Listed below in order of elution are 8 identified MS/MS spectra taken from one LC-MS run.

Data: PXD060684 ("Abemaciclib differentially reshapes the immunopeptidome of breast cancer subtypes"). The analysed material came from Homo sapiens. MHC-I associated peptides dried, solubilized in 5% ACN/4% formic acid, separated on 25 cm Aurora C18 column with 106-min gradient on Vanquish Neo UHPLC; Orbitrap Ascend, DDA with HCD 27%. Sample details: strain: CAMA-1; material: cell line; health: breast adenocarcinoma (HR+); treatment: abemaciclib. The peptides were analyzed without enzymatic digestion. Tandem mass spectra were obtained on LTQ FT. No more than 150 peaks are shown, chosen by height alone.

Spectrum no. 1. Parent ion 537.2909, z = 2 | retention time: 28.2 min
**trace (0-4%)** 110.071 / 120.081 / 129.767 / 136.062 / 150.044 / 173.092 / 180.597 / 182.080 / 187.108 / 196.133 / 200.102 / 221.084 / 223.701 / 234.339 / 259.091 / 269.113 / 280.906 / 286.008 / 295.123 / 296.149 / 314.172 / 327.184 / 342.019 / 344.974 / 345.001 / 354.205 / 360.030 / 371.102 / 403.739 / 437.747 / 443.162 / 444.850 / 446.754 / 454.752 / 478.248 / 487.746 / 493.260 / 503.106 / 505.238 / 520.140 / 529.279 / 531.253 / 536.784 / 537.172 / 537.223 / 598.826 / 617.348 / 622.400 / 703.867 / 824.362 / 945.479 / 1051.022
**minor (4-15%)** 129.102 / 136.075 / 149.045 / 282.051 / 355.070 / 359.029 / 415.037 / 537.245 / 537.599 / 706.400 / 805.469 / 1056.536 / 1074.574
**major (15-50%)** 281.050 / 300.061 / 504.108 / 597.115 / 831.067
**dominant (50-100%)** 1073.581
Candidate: KLQAQHVSY
Conf.: 90%
Intensity explained: 34% | Neutral mass: 1072.567 Da | Residues the ladder does not order: L2-Q5
Peak assignments:
110.071 imm(H)
136.075 imm(Y)
182.080 y1
269.113 y2
437.747 b8-H2O++
446.754 b8++
505.238 y4
706.400 b6
805.469 b7
945.479 y8
1073.581 p

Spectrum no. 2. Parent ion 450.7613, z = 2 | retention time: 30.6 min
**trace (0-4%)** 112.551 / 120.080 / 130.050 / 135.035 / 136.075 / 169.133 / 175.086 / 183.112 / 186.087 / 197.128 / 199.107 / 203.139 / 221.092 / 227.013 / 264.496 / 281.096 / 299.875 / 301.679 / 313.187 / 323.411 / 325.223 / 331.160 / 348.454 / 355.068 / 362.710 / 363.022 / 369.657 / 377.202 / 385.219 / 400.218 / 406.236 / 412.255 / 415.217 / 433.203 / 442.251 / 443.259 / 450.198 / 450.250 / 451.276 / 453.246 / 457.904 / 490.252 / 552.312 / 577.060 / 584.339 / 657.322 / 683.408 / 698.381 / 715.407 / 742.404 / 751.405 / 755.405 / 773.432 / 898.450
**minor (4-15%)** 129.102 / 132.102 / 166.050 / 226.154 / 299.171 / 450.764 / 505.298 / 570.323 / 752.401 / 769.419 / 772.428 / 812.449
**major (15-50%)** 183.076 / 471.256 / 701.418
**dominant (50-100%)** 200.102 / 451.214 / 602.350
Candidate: AQVPKSSAL
Conf.: 99%
Intensity explained: 59% | Neutral mass: 899.508 Da | Residues the ladder does not order: A1-Q2
Peak assignments:
132.102 y1
169.133 internal VP-CO
183.076 b2-NH3
197.128 internal VP
200.102 b2
203.139 y2
226.154 internal PK
299.171 b3
301.679 y6++
313.187 internal PKS
325.223 internal VPK
377.202 y4
400.218 internal PKSS
406.236 y8-H2O++
412.255 internal VPKS
442.251 p-NH3++
471.256 internal PKSSA
505.298 y5
584.339 y6-H2O
602.350 y6
683.408 y7-H2O
698.381 b7
701.418 y7
751.405 b8-H2O
769.419 b8
812.449 y8-NH3

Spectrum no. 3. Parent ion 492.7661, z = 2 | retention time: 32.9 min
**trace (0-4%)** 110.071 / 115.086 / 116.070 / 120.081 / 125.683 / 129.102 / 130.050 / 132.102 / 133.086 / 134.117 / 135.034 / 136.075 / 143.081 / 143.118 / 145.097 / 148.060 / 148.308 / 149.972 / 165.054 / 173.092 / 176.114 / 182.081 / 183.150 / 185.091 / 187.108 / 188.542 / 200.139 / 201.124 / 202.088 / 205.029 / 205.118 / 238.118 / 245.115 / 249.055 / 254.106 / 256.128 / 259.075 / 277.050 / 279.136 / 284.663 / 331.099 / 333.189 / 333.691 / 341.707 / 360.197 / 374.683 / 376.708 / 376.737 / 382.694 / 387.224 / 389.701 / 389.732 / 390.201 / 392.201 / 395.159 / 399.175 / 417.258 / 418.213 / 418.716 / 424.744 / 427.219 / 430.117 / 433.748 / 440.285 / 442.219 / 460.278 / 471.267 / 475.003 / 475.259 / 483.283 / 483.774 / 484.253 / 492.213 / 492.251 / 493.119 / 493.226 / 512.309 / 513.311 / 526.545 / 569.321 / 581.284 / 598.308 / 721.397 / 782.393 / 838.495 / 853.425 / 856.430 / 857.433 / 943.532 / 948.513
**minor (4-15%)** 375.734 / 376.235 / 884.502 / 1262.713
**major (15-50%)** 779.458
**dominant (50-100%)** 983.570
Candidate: KAFNHPSAL
Conf.: 90%
Intensity explained: 8% | Neutral mass: 983.518 Da | Residues the ladder does not order: F3-H5, P6-S7
Peak assignments:
110.071 imm(H)
120.081 imm(F)
132.102 y1
200.139 b2
382.694 b7-H2O++
387.224 y4
418.213 b8-H2O++
427.219 b8++
484.253 p-NH3++
581.284 b5-NH3
598.308 b5
782.393 b7
853.425 b8
856.430 y8
857.433 y8 isotope

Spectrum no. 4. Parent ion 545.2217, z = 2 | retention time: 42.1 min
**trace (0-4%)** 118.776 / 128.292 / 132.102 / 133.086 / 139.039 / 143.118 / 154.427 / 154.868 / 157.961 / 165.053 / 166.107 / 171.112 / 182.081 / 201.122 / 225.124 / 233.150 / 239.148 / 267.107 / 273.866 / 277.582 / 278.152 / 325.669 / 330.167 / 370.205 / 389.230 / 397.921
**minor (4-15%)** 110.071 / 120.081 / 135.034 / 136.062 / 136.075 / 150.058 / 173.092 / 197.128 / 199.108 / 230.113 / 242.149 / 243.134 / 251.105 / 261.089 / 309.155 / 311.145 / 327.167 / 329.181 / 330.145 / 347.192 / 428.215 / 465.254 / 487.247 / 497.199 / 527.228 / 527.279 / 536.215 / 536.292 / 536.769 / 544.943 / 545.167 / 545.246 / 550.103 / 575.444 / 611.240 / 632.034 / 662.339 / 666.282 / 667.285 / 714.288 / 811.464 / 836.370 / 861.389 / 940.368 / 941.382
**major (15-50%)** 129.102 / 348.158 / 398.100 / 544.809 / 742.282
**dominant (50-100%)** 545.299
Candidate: HEETNMPTM
Conf.: 99%
Intensity explained: 22% | Neutral mass: 1088.429 Da | Residues the ladder does not order: H1-E2, E3-T4
Peak assignments:
110.071 imm(H)
150.058 y1
251.105 y2
267.107 b2
330.145 y3-H2O
348.158 y3
497.199 b4
536.215 p-H2O++
611.240 b5
714.288 a6
742.282 b6
940.368 b8

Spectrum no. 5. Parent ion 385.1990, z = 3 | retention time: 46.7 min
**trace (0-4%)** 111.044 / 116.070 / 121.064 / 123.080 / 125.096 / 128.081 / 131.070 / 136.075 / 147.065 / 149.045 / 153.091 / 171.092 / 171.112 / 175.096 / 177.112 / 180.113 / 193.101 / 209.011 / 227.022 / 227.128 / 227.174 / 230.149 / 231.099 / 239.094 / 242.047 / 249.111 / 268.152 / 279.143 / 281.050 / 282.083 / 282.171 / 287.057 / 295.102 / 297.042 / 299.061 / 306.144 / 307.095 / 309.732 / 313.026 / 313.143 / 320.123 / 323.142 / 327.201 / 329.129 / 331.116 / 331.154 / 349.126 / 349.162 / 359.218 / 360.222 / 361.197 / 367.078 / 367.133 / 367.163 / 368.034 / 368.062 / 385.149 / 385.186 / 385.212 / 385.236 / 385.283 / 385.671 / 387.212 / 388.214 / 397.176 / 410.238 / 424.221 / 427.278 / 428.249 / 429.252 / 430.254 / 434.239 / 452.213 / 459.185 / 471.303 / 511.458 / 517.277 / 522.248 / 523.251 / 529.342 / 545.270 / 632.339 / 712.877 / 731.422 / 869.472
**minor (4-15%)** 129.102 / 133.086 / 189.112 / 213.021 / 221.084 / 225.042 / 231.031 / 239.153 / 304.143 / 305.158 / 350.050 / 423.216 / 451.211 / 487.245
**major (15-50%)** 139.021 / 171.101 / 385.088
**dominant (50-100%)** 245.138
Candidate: RM[Oxidation]FAPTKTW
Conf.: 90%
Intensity explained: 9% | Neutral mass: 1152.575 Da | Residues the ladder does not order: R1-M2, P5-T6, T8-W9
Peak assignments:
304.143 b2
306.144 y2
387.212 b3-CH4SO
388.214 b3-CH4SO isotope
423.216 a3
424.221 a3 isotope
434.239 y3
451.211 b3
452.213 b3 isotope
517.277 y4-H2O
522.248 b4
523.251 b4 isotope
632.339 y5

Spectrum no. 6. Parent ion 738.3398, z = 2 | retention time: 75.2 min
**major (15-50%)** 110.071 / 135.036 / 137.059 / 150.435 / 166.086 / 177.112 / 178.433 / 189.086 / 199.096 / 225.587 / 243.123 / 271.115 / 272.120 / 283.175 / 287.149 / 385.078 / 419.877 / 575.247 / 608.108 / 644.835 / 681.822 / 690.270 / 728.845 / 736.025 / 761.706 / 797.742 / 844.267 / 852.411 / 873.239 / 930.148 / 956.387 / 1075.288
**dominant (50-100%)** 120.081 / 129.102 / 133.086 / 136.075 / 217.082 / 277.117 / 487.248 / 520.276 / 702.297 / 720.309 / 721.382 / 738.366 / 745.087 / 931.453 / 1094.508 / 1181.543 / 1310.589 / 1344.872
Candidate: KLYDPGQEYSEF
Conf.: 90%
Intensity explained: 31% | Neutral mass: 1474.665 Da | Residues the ladder does not order: K1-D4, P5-E8
Peak assignments:
120.081 imm(F)
136.075 imm(Y)
166.086 y1
277.117 y2-H2O
520.276 b4
575.247 internal PGQEY
931.453 b8
956.387 y8
1094.508 b9
1181.543 b10
1310.589 b11

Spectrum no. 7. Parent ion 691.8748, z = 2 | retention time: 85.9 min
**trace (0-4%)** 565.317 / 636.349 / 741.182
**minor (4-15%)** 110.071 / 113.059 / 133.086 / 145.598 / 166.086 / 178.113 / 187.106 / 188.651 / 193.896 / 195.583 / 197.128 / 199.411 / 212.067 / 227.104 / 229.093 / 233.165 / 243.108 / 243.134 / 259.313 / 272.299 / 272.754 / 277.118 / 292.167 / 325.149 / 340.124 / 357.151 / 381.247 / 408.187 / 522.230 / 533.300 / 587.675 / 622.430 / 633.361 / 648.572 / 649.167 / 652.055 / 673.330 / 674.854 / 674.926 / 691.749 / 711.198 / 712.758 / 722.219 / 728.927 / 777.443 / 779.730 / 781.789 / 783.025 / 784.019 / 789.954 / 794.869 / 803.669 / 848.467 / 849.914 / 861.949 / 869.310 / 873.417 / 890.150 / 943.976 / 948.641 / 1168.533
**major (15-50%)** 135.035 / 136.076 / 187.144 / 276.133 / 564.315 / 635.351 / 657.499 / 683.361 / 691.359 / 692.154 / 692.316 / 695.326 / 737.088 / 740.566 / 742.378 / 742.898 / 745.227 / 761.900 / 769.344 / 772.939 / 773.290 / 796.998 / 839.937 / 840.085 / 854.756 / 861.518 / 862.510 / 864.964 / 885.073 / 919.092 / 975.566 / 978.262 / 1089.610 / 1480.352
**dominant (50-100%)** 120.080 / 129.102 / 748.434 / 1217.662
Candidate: [Gln->pyro-Glu]-QQKPVALINNQF
Conf.: 99%
Intensity explained: 29% | Neutral mass: 1381.735 Da | Residues the ladder does not order: Q1-V5
Peak assignments:
120.080 imm(F)
166.086 y1
276.133 y2-H2O
277.118 y2-NH3
357.151 internal NNQ
381.247 internal PVAL
408.187 y3
522.230 y4
564.315 b5
565.317 b5 isotope
635.351 b6
636.349 b6 isotope
683.361 p-NH3++
748.434 b7
861.518 b8
975.566 b9
1089.610 b10
1217.662 b11

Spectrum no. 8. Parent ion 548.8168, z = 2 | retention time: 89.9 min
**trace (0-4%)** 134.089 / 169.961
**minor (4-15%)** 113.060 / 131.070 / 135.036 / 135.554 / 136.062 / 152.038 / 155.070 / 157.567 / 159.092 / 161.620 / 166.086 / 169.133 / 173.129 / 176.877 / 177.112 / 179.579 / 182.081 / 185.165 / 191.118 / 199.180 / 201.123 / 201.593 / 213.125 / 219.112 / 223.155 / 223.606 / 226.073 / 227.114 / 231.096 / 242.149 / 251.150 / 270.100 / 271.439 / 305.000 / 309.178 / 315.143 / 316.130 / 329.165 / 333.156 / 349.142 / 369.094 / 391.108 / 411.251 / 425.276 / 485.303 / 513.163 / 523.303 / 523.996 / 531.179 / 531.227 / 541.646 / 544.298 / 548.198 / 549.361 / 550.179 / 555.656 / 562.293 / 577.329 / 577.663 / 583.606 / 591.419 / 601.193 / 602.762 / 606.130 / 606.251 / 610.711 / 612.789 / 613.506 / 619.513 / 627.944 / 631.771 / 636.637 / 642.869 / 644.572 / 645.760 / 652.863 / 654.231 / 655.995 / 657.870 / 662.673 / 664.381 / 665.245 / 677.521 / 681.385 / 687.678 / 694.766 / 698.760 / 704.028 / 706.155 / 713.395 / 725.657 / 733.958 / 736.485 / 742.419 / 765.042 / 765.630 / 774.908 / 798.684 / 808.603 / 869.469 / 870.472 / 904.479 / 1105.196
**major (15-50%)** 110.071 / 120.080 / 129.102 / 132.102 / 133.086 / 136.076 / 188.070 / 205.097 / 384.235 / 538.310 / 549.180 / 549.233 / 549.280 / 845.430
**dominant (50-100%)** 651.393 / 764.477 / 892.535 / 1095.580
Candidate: RVQPGLLQW
Conf.: 99%
Intensity explained: 23% | Neutral mass: 1095.619 Da | Residues the ladder does not order: R1-Q3, P4-G5
Peak assignments:
159.092 imm(W)
205.097 y1
315.143 y2-H2O
316.130 y2-NH3
333.156 y2
384.235 b3
538.310 b5
651.393 b6
713.395 y6
736.485 a7
764.477 b7
892.535 b8